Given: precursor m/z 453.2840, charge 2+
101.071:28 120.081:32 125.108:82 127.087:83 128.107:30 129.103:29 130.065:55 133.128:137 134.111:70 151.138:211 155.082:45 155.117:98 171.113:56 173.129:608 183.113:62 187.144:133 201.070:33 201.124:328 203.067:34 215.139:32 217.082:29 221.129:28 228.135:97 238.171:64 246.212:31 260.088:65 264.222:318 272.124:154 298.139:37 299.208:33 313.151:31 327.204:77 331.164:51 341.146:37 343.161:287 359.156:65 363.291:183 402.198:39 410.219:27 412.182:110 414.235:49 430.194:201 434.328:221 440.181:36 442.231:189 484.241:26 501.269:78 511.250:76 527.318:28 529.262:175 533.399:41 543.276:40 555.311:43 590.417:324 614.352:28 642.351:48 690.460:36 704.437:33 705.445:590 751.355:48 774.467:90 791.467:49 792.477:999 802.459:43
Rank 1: LSDGVAVLK[+4.0251]
How sure: 0.99
PTMs: a SILAC label on K9
Elemental formula: C40H68[2H]4N10O13
Mass error: +0.3 ppm
Matched intensity: 70%
Bonds covered: 8 of 8
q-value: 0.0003
Source protein: 60 kDa heat shock protein, mitochondrial (HSPD1, P10809)
Residues: 397-405
Order not fixed by the main ion series: none
Fragment assignments:
y1-H2O: 133.128
y1-NH3: 134.111
y1: 151.138
VA internal: 171.113
a2: 173.129
b2-H2O: 183.113
b2: 201.124
SD internal: 203.067
GVA internal: 228.135
y2-H2O: 246.212
SDG internal: 260.088
y2: 264.222
DGV internal: 272.124
b3-H2O: 298.139
GVAV internal: 327.204
DGVA internal: 343.161
SDGV internal: 359.156
y3: 363.291
y4: 434.328
y5: 533.399
b6: 543.276
y6: 590.417
a7: 614.352
b7: 642.351
y7: 705.445
y8-H2O: 774.467
y8: 792.477

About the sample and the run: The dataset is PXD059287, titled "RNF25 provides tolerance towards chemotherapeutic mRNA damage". The analysed material came from Homo sapiens. The study asks how cells tolerate RNA damage caused by the chemotherapeutic nucleoside analogue azacytidine, and identifies RNF25 as a resistance factor and GCN1/GCN2 as mediators of the integrated stress response. Triple-SILAC-labelled HAP1 cells of different genotypes (control AAVS, RNF25, GCN1 or GCN2 knockout) were treated with cytidine or azacytidine for 4 hours. Labels were pooled, and ubiquitylome (diGly) and phosphoproteome enrichments were analysed. Sample conditions: strain: HAP1; material: cells; dose: 5 µM; time: 4 hours; extract: diGly (ubiquitin remnant) peptide enrichment. Protease: trypsin. Setup: Q Exactive Plus, HCD.